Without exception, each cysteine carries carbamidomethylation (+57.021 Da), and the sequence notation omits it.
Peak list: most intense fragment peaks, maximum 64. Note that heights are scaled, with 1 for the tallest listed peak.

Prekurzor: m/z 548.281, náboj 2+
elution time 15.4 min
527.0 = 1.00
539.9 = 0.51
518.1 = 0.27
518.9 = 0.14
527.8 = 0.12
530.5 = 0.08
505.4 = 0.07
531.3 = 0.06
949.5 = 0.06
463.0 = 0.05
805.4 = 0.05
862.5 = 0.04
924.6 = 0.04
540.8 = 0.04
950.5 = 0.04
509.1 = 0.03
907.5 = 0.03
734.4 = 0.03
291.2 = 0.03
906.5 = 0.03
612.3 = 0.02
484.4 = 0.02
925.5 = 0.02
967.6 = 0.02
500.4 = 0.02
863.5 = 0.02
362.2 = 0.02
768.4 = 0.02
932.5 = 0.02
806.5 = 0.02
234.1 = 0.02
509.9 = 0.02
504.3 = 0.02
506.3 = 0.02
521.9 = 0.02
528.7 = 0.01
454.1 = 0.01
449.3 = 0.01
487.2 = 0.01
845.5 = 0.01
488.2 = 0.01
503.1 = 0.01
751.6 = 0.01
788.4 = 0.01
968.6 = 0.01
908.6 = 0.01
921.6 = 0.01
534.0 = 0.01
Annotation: 291.2 is y3+ +GSK; 612.3 is y6+ +YSA; 924.6 is y9+ +GVR; 463.0 is y9++; 484.4 is b4+; 734.4 is b6+ +YS; 805.4 is b7+ +A; 862.5 is b8+ +G; 949.5 is b9+ +S; 906.5 is y9-H2O+; 907.5 is y9-NH3+; 806.5 is b7+ isotope; 863.5 is b8+ isotope; 908.6 is y9-NH3+ isotope; 925.5 is y9+ isotope; 950.5 is b9+ isotope
Proposed peptide: (+43.01)-QGVRYSAGSK (0.85)
Modifications: carbamylation on the N-terminus
Elemental formula: C45H74N16O16
Calculated monoisotopic mass: 1094.5469 Da
Cleavages seen: 6 of 9
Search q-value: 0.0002
Source protein: Ribokinase (rbsK, P36945)
Protein positions: 214-223
Species: Bacillus subtilis
Neutral mass: 1094.547 Da
Residues whose order the peaks leave open: G2-R4, Y5-S6

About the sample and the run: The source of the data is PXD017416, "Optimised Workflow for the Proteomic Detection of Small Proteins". The sample comes from Bacillus subtilis subsp. subtilis str. 168. Recorded for this sample: strain: 168 trp+; material: cells; extract: Lys-C digest; method: LTQ Orbitrap Elite, CID. The experiment used CID for fragmentation. Low-resolution MS/MS; allow 0.5 m/z on fragment masses.